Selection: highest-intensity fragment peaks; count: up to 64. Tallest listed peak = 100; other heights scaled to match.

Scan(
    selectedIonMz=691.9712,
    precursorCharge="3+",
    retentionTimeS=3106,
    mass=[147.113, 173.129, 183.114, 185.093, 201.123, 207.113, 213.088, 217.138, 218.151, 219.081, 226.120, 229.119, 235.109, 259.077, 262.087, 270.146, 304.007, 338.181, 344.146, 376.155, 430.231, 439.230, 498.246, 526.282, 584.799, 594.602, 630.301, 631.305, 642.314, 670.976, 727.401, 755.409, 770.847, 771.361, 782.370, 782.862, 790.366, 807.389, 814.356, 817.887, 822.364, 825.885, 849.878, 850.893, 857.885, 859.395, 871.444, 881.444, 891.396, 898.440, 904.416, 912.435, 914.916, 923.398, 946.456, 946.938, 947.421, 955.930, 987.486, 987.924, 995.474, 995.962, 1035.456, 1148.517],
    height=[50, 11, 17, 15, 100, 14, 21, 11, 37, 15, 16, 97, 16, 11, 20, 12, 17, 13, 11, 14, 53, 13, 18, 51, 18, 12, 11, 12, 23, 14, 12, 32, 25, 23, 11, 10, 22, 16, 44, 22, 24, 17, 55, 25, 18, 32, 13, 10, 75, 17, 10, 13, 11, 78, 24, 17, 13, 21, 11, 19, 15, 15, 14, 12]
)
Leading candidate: VEM[+15.9949]ASGEERAEALEM[+15.9949]MMK (confidence 45%); alternatively VEM[+15.9949]ASGEERAEALEMM[+15.9949]MK (confidence 25%); alternatively VEM[+15.9949]ASGEERAEALEMMM[+15.9949]K (confidence 15%)
Protein: Microtubule-associated protein 4 (MAP4, P36225) | Protein positions: 227-244 | Taxon: Bos taurus | Observed mass: 2072.892 Da
Peak annotations, assuming the first: 147.11 y1, 201.12 a2, 229.12 b2, 376.16 b3, 770.85 y13++, 814.36 y14++, 849.88 y15++, 891.40 y16-CH4SO++, 923.40 y16++, 987.92 y17++

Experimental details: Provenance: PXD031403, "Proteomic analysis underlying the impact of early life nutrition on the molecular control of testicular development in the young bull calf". The sample was sourced from Bos taurus. Sample details: material: testes parenchyma. Digestion: trypsin. Data were collected with HCD fragmentation on Q Exactive.